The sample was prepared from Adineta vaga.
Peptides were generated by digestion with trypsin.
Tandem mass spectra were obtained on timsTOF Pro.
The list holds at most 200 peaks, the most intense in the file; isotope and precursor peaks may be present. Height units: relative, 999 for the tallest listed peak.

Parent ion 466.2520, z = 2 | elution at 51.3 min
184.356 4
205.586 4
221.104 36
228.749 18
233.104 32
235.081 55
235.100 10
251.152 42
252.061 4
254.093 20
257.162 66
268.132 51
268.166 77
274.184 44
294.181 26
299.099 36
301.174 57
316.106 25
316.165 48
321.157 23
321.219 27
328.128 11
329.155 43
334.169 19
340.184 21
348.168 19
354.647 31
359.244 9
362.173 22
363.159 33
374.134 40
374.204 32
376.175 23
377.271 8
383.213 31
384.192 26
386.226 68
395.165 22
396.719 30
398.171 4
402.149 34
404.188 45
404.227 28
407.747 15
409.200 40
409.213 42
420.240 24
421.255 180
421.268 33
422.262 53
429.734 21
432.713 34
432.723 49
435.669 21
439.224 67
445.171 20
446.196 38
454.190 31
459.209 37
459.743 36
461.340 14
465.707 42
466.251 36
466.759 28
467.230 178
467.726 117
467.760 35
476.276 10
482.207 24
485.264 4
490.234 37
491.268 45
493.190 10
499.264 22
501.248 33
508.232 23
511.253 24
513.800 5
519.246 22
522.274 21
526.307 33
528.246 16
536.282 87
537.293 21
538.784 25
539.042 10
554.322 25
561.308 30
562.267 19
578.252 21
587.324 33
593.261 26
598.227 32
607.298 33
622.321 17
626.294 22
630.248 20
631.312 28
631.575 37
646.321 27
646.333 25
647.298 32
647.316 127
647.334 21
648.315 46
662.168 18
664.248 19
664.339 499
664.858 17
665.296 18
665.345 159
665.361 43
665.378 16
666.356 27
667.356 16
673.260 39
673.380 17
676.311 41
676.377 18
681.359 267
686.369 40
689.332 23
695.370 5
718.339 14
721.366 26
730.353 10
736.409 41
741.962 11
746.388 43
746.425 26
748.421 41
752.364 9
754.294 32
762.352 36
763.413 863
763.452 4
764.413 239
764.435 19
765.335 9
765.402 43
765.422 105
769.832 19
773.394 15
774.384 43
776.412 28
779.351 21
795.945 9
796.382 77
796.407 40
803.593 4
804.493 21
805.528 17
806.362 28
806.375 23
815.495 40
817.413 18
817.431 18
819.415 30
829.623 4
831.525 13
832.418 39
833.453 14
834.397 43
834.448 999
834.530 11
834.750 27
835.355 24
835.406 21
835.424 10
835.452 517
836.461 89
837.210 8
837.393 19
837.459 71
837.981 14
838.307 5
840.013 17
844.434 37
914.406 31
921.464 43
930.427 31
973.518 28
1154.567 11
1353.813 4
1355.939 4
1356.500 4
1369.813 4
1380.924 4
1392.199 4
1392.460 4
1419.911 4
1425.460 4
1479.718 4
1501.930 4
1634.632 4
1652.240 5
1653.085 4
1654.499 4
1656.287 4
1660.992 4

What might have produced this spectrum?
PAVQDFVR
Reliability: almost certain, 99%

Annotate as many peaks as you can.
y7 834.448, y6 763.413, y5 664.339, y6 iso1 764.413, y3 421.255, y5 iso1 665.345, y5-NH3 647.316, y4 536.282, b3 268.166, y2-NH3 257.162, y3 iso1 422.262, y5-NH3 iso1 648.315, y2 274.184, y6-NH3 746.388, y7-NH3++ 409.213, prec++ 466.251, y3-NH3 404.227, y5-H2O 646.333, b5 511.253, int. DFV 362.173, y5-H2O iso1 647.334, y7-NH3 817.413